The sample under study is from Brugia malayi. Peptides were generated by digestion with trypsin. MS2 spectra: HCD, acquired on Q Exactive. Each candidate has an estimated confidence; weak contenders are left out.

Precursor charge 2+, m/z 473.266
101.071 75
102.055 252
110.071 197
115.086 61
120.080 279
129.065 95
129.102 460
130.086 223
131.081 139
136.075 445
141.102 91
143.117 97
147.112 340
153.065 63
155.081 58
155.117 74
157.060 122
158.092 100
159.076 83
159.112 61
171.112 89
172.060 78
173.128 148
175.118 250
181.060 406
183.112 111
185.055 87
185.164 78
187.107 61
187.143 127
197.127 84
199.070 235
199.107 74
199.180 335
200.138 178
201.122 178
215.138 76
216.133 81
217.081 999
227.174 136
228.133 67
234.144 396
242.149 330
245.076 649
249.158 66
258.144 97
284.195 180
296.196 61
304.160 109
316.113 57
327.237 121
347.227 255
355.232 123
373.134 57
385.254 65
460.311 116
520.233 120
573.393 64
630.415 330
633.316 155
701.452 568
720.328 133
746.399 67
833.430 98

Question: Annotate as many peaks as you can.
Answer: 147.112 is y1, 234.144 is y2, 347.227 is y3, 460.311 is y4, 573.393 is y5, 630.415 is y6, 701.452 is y7, 245.076 is b2, 316.113 is b3, 373.134 is b4, 129.102 is y1-H2O, 130.086 is y1-NH3, 216.133 is y2-H2O, 217.081 is a2, 242.149 is internal AGL, 284.195 is internal GLI, 355.232 is internal AGLI, 102.055 is E immonium

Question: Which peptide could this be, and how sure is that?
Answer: DEAGLIISK
Conf.: 0.99

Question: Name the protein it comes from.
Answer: Bm12780 (Bm12780, A0A0K0IVR6), residues 50 to 58.

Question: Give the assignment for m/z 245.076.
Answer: m/z 245.076 represents b2, namely the first 2 residues (DE), charge 1+.